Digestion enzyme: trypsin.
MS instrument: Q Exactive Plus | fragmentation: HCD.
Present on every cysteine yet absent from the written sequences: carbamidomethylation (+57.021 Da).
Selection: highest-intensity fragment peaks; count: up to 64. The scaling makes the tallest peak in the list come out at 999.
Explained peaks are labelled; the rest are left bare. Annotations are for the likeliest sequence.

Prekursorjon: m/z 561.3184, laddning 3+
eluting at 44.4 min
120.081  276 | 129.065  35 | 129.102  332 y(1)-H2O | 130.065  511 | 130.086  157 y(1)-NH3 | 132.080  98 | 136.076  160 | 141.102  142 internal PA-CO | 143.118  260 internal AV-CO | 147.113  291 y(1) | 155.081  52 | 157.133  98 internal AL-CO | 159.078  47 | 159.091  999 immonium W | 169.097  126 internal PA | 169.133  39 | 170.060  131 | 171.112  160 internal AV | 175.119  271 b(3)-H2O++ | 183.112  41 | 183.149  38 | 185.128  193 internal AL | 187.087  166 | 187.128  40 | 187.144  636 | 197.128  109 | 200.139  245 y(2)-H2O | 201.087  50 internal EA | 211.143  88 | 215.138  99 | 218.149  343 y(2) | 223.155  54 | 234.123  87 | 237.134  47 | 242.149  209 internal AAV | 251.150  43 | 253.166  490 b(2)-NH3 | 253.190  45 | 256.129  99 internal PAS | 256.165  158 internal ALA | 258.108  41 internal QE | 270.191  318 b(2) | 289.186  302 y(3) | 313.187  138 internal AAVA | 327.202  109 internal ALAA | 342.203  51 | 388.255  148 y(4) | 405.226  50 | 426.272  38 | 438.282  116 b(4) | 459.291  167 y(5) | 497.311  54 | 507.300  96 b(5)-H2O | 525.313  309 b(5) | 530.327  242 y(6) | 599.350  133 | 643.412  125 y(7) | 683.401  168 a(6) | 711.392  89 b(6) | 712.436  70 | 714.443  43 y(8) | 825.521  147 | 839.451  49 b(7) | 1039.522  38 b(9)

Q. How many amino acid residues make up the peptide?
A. Peptide length = 16 residues.

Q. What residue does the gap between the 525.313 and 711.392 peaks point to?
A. Gap: 186.079 | Match: tryptophan (W) | Residue mass: 186.079

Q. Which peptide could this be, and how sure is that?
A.
1. LRPASWQEALAAVAAK	almost certain, 99%

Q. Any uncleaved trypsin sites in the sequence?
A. The peptide contains none.